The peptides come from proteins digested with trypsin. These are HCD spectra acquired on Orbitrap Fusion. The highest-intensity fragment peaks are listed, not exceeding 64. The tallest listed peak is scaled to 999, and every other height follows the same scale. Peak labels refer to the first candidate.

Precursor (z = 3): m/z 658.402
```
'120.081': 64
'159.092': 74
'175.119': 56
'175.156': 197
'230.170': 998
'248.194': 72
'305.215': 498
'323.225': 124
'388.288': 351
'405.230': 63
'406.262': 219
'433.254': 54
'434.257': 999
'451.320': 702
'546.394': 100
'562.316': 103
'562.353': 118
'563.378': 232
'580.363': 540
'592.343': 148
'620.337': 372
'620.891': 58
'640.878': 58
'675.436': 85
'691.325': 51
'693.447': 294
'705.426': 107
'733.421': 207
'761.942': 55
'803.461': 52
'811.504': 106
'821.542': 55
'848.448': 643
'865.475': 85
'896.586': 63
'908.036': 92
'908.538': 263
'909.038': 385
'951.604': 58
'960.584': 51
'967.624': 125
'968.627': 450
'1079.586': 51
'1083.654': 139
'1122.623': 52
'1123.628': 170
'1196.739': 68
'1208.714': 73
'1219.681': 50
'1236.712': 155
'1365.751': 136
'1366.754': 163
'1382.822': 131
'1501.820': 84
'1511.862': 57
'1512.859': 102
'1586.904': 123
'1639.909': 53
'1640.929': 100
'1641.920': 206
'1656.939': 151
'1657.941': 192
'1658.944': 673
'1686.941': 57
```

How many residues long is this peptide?
8 amino acid residues.

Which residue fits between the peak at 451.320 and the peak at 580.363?
A difference of 129.043 is observed; it matches glutamate (E), residue mass 129.043.

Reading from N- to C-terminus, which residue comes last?
Residue: lysine (K).

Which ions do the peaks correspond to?
451.320,y1 +K(tmtpro)
580.363,y2 +E
693.447,y3 +I
563.378,y4(2+) +K(tmtpro)
620.891,y5(2+) +D
434.257,b1 +(tmtpro)-E
620.337,b2 +W
733.421,b3 +L
848.448,b4 +D
640.878,b5(2+) +K(tmtpro)
761.942,b7(2+) +IE
562.353,y2-H2O
675.436,y3-H2O
406.262,a1
592.343,a2
705.426,a3
159.092,Imm-W
305.215,whole tag

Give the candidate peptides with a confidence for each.
(tmtpro)-EWLDK(tmtpro)IEK(tmtpro), probability 99%

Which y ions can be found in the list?
y1, y2, y3, y4 and y5.

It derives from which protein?
Spectrin beta chain (Sptbn1, A6JQC5), residues 1328 to 1335.

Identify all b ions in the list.
b1, b2, b3, b4, b5 and b7.

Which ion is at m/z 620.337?
The signal at m/z 620.337 corresponds to b2, namely the first 2 residues (EW), charge 1+.